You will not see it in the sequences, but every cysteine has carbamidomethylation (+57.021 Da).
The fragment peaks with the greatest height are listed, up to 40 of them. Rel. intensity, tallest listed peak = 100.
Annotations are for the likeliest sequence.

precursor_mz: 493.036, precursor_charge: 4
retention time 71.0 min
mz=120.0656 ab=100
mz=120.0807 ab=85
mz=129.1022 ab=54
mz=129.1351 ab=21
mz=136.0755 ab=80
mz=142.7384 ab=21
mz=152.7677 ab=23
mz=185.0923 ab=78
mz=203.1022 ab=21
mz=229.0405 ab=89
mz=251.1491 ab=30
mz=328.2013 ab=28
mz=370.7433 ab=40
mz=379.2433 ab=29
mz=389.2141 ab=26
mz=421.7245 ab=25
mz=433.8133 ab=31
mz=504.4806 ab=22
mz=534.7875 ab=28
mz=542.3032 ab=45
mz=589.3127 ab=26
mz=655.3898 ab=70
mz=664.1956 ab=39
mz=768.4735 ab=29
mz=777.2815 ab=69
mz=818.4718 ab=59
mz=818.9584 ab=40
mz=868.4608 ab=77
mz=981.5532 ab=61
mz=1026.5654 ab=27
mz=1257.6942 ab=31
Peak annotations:
- 120.0656: y1
- 136.0755: imm(Y)
- 655.3898: b5
- 818.4718: b15++
- 542.3032: b4
- 379.2433: b3
- 768.4735: b6
- 328.2013: b5++
- 203.1022: y2-H2O
Shortlist:
* KHIYLLPSGRINVSGLTT: 90%
PTMs: none
Cleavages seen: 6 of 17
Protein: Aspartate aminotransferase, cytoplasmic (GOT1, P17174)
Location: 378-395

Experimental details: Source organism: Homo sapiens. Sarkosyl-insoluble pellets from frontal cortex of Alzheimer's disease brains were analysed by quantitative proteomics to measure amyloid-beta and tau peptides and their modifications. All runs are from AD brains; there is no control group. Conditions of this sample: material: frontal cortex; clinical group: Alzheimer's disease. Protease: Lys-N. MS/MS on Orbitrap Eclipse, fragmentation by HCD.